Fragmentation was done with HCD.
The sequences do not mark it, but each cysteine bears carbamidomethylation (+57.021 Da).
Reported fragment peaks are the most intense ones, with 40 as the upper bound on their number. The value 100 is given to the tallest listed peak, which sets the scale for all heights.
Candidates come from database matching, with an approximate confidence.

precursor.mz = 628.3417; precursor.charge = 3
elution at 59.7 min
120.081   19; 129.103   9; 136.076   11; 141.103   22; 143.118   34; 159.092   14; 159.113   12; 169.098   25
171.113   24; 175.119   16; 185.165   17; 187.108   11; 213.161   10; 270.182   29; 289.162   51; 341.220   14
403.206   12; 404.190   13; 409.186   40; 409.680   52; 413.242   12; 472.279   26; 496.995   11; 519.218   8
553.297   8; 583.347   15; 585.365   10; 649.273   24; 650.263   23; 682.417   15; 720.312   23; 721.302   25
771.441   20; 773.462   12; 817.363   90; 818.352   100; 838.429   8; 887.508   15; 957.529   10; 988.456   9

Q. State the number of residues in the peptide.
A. Residues: 18.

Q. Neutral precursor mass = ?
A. The neutral mass is 1882.003 Da, from (m/z − 1.00728) × 3.

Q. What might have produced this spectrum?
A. GIVLAEVLTGIPAMDNNR
ID confidence: very high
Could also be: none found

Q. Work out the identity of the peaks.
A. {"int PA-CO": 141.103, "a(2)": 143.118, "int PA": 169.098, "b(2)": 171.113, "y(1)": 175.119, "int IV-CO": 185.165, "int IV": 213.161, "b(3)": 270.182, "y(2)": 289.162, "y(3)": 403.206, "y(7)++": 409.186, "int VLAE": 413.242, "b(6)": 583.347, "y(5)": 649.273, "b(7)": 682.417, "y(6)": 720.312, "y(7)": 817.363}

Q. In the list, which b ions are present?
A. b2, b3, b6 and b7.

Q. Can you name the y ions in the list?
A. y1, y2, y3, y5, y6 and y7.